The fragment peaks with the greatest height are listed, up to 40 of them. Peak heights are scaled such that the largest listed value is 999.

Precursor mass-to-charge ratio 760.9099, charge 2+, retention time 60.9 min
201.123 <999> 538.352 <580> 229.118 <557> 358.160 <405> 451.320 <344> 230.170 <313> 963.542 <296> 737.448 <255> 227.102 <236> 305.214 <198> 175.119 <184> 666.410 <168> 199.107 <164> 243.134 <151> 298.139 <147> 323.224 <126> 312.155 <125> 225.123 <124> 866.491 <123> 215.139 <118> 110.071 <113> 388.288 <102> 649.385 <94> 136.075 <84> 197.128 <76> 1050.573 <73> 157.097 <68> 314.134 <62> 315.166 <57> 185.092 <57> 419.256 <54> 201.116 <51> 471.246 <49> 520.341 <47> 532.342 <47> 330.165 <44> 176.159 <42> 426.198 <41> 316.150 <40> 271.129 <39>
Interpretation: DIELSPEAQSK(+304.21)
Confidence: firm
Modifications: a TMTpro tag on K11
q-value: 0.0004
Source protein: Monofunctional C1-tetrahydrofolate synthase, mitochondrial (Mthfd1l, Q3V3R1)
Species: Mus musculus
Observed mass: 1519.805 Da
Residues whose order the peaks leave open: D1-I2
What each peak is:
201.123 <999>[a2] 538.352 <580>[y2] 229.118 <557>[b2] 358.160 <405>[b3] 451.320 <344>[y1] 230.170 <313>[?] 963.542 <296>[y6] 737.448 <255>[y4] 227.102 <236>[internal PE] 305.214 <198>[whole tag] 175.119 <184>[?] 666.410 <168>[y3] 199.107 <164>[internal PE-CO] 243.134 <151>[internal IE] 298.139 <147>[internal PEA] 323.224 <126>[?] 312.155 <125>[?] 225.123 <124>[internal IE-H2O] 866.491 <123>[y5] 215.139 <118>[internal IE-CO] 110.071 <113>[?] 388.288 <102>[?] 649.385 <94>[y3-NH3] 136.075 <84>[?] 197.128 <76>[?] 1050.573 <73>[y7] 157.097 <68>[internal SP-CO] 314.134 <62>[internal SPE] 315.166 <57>[?] 185.092 <57>[internal SP] 419.256 <54>[?] 201.116 <51>[?] 471.246 <49>[b4] 520.341 <47>[y2-H2O] 532.342 <47>[?] 330.165 <44>[a3] 176.159 <42>[?] 426.198 <41>[internal PEAQ] 316.150 <40>[?] 271.129 <39>[?]

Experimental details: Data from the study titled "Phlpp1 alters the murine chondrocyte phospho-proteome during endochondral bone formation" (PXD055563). Organism: Mus musculus. Recorded for this sample: material: chondrocytes; extract: total protein (unenriched); fraction: 09. The enzyme used for digestion was trypsin. Mass spectrometer: Orbitrap Fusion Lumos.